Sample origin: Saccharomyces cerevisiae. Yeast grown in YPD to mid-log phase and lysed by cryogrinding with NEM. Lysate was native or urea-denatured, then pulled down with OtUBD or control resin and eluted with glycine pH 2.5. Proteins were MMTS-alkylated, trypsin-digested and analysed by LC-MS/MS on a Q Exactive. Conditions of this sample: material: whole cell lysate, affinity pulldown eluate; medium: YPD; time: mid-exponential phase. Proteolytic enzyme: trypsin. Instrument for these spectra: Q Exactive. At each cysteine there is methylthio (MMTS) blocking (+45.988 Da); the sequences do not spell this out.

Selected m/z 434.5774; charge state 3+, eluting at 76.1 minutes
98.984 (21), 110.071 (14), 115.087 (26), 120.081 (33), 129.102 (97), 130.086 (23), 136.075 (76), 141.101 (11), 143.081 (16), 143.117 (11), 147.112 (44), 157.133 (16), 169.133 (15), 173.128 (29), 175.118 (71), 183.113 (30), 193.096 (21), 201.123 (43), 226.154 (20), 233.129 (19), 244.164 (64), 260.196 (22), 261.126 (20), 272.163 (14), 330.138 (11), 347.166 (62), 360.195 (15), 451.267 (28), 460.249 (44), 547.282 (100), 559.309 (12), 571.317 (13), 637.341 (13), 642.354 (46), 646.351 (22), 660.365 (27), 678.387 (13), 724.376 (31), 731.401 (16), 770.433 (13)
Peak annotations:
175.12 y1 +R
347.17 y3 +GD
460.25 y4 +L
547.28 y5 +S
660.37 y6 +L
731.40 y7 +A
571.32 b6
642.35 b7 +A
330.14 y3-NH3
Leading candidate: SKGQGLALSLGDR [confident, 99%]
Formula: C54H96N18O19; Theoretical neutral mass: 1300.7099 Da; Mass error: +0.4 ppm